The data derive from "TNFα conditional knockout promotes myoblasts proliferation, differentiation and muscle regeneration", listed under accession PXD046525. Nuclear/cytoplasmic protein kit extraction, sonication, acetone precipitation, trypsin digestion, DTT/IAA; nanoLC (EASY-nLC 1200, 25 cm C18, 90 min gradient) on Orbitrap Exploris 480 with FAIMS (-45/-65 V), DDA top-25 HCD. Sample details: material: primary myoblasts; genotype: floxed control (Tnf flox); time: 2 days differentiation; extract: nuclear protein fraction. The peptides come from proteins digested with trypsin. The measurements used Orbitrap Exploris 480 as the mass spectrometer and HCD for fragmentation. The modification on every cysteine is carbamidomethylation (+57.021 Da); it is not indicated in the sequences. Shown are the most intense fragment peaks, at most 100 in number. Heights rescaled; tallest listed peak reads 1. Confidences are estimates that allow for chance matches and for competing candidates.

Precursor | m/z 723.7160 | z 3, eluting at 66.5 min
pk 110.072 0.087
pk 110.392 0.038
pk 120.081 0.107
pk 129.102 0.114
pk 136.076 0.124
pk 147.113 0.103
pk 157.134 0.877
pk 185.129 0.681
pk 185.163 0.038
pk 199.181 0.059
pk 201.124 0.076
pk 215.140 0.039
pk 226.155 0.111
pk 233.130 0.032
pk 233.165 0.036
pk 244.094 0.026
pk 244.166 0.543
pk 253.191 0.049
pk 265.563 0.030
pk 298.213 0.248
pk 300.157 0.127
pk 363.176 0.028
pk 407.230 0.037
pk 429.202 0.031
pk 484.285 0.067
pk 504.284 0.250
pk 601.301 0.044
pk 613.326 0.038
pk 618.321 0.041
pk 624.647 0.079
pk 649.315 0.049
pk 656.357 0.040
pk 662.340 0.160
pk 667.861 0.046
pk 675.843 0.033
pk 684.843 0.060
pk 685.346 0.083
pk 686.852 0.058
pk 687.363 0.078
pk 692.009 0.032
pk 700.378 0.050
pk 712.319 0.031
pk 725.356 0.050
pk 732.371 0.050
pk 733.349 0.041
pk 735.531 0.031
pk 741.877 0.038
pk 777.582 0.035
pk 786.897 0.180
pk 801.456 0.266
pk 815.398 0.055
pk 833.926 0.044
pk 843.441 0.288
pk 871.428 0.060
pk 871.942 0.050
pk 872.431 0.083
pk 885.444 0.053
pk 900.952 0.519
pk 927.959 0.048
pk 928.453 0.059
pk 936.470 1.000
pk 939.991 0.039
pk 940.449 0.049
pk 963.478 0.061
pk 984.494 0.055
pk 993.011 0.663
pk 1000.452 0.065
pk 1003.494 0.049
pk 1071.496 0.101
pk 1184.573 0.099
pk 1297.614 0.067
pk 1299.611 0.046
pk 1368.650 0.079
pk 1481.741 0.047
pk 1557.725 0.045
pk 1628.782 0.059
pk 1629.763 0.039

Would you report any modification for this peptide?
Modifications to report: none.

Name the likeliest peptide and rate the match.
#1 ALLADIEAHYRDPSLPYPK, probability 0.99

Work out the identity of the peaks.
147.11: y1 +K, 244.17: y2 +P, 407.23: y3 +Y, 504.28: y4 +P, 801.46: y7 +PSL, 618.32: y10^2+ +YRD, 686.85: y11^2+ +H, 786.90: y13^2+ +EA, 843.44: y14^2+ +I, 900.95: y15^2+ +D, 936.47: y16^2+ +A, 624.65: y16^3+, 993.01: y17^2+ +L, 662.34: y17^3+, 185.13: b2 +AL, 298.21: b3 +L, 484.29: b5 +AD, 684.84: b12^2+, 129.10: y1-H2O, 226.16: y2-H2O, 687.36: y6-NH3, 927.96: y16-NH3^2+, 984.49: y17-NH3^2+, 675.84: b12-H2O^2+, 1003.49: b18-NH3^2+, 157.13: a2, 201.12: internal SL, 300.16: internal LAD, 429.20: internal ADIE, 110.07: immonium H, 136.08: immonium Y, 685.35: b12^2+ M+1, 928.45: y16-NH3^2+ M+1